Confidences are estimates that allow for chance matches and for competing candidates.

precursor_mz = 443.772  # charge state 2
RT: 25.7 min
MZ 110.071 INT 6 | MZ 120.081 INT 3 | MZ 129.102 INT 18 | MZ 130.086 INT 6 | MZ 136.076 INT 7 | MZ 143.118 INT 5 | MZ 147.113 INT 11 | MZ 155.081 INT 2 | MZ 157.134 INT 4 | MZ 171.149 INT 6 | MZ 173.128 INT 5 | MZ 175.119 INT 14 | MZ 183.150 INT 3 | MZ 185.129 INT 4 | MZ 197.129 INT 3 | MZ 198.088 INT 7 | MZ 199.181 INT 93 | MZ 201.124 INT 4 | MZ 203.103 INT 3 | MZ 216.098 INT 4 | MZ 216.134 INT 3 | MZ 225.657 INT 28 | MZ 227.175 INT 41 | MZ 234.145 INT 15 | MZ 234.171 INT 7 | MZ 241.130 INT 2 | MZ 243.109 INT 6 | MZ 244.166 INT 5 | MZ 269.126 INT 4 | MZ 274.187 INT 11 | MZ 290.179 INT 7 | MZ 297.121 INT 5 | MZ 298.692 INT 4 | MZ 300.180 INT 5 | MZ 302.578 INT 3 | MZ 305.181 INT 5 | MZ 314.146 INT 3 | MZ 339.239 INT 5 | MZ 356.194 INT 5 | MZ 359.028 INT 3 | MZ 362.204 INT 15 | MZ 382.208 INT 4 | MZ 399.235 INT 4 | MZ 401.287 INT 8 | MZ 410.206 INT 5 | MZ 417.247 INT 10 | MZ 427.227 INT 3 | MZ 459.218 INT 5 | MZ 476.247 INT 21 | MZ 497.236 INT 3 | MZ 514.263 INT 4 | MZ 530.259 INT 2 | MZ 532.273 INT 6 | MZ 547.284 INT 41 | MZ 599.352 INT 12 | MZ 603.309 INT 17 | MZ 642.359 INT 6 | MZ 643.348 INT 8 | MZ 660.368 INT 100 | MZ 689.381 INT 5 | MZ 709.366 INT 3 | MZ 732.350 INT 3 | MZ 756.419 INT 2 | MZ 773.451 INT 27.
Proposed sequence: ILLANGASK - 0.99
PTMs: none
Calculated mass: 885.5284 Da
Protein's organism: Tenebrio molitor
Neutral mass: 885.529 Da
Identified fragments: y1-H2O (129.102), y1-NH3 (130.086), y1 (147.113), internal-LA-CO (157.134), internal-LA (185.129), internal-GAS-H2O (198.088), a2 (199.181), internal-GAS (216.098), y2-H2O (216.134), b2 (227.175), y2 (234.145), internal-ANG (243.109), y3 (305.181), internal-ANGA (314.146), internal-LANG (356.194), y4 (362.204), y5-NH3 (459.218), y5 (476.247), y6-NH3 (530.259), y6 (547.284), y7-H2O (642.359), y7-NH3 (643.348), y7 (660.368), y8-NH3 (756.419), y8 (773.451)

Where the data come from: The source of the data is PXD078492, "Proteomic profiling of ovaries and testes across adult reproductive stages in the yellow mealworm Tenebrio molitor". Sample: Tenebrio molitor. Conditions of this sample: material: ovary; time: 1 days post-eclosion. Cleaved with trypsin. Measured on Q Exactive HF (HCD).